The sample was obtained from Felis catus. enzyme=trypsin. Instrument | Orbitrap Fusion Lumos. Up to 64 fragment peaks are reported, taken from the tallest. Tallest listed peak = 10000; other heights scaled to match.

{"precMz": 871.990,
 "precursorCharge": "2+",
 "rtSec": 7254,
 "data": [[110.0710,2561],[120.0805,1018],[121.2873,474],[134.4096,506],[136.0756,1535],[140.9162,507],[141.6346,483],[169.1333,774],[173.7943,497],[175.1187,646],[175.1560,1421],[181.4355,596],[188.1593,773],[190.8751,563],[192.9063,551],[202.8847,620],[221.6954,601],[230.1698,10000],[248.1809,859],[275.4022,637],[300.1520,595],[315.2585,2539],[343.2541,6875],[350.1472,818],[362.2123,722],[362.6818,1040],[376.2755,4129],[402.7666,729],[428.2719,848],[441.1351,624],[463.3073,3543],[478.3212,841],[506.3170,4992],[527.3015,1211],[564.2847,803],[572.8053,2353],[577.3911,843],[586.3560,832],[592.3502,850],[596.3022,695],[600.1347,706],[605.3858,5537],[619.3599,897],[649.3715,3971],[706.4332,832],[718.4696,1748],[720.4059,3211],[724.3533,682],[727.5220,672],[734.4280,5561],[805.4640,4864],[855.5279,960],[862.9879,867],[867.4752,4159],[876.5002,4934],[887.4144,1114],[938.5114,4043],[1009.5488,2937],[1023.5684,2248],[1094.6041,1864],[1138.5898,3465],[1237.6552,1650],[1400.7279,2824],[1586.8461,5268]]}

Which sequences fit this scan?
(+229.16)-LYVEAAFAGESK(+229.16) [0.99]

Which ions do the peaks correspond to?
120.0805 = immonium F, 136.0756 = immonium Y, 230.1698 = cleaved tag, 300.1520 = VEA internal, 315.2585 = a1, 343.2541 = b1, 376.2755 = y1, 463.3073 = y2, 478.3212 = a2, 506.3170 = b2, 577.3911 = a3, 592.3502 = y3, 605.3858 = b3, 649.3715 = y4, 706.4332 = a4, 720.4059 = y5, 734.4280 = b4, 805.4640 = b5, 862.9879 = p-H2O++, 867.4752 = y6, 876.5002 = b6, 938.5114 = y7, 1009.5488 = y8, 1023.5684 = b7, 1094.6041 = b8, 1138.5898 = y9, 1237.6552 = y10, 1400.7279 = y11

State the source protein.
Neprilysin (MME, A0ABI7WS94), residues 425 to 436.

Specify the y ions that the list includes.
y1, y2, y3, y4, y5, y6, y7, y8, y9, y10 and y11.

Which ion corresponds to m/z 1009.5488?
The peak at m/z 1009.5488 is assigned to y8, which represents the last 8 residues (AAFAGESK), charge 1+.

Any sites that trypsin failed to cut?
No missed sites.